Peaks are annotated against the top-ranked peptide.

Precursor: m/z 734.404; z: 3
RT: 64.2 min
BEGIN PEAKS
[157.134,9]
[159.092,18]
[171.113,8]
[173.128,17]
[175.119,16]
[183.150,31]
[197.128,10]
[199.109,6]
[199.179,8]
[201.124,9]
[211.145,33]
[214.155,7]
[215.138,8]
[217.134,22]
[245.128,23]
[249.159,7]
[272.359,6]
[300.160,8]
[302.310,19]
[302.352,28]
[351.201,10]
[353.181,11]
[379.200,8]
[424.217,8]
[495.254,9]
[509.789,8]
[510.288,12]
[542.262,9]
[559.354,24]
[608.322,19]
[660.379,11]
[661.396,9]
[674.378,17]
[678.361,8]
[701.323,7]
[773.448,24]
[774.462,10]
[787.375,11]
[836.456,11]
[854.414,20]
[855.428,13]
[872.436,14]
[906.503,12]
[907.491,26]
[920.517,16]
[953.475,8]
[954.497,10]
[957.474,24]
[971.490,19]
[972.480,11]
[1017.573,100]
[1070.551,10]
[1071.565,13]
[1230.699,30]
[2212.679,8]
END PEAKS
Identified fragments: 201.124 y2-NH3+, 495.254 y4+, 608.322 b6+, 674.378 b13-H2O++, 836.456 y7+, 854.414 b8-H2O+, 872.436 b8+, 907.491 y8+, 953.475 b9-H2O+, 971.490 b9+, 1230.699 y11+
First choice: HIGVSNYTVPLLADLLNYAK [good, 90%]
Modified residues: none; Chemical formula: C102H161N25O29; Theoretical neutral mass: 2200.1892 Da; Share of listed intensity explained: 21%; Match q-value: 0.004; Taxon: Giardia duodenalis

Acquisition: Derived from Giardia duodenalis assemblage B. Experimental condition: strain: WBC6; material: trophozoites; genotype: wild type (untransfected); medium: modified TYI-S-33. The protease here was trypsin. Spectra were acquired by HCD fragmentation; the instrument was Q Exactive HF.